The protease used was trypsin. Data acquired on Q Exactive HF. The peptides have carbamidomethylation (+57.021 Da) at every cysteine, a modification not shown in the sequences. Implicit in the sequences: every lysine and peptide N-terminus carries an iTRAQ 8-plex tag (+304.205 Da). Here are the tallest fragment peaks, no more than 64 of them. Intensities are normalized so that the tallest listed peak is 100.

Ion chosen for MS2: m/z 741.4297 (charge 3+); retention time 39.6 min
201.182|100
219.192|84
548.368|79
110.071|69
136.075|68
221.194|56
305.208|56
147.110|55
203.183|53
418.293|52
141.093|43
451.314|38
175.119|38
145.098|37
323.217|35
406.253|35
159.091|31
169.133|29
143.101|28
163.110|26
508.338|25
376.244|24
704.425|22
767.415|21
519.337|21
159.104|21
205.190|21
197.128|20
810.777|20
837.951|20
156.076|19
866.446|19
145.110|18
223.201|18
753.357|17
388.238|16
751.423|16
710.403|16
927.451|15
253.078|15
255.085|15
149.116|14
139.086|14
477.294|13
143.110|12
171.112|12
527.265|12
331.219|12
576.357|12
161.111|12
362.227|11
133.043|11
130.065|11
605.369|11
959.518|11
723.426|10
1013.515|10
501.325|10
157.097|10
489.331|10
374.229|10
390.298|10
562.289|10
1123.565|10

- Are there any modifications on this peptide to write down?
  No.

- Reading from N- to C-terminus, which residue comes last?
  Lysine, K.

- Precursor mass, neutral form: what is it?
  Take the m/z, subtract 1.00728, multiply what remains by 3, and you get 2221.267 Da.

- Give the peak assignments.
  451.314 = y1, 548.368 = y2, 605.369 = y5++, 418.293 = b1, 489.331 = b2, 751.423 = b4, 1013.515 = b6, 837.951 = b9++, 390.298 = a1, 723.426 = a4, 305.208 = cleaved tag

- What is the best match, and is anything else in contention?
  IAFDFDKNDPK
Assignment confidence: fairly confident, 90%

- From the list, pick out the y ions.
  y1, y2 and y5.

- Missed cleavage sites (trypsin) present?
  1 (after K7).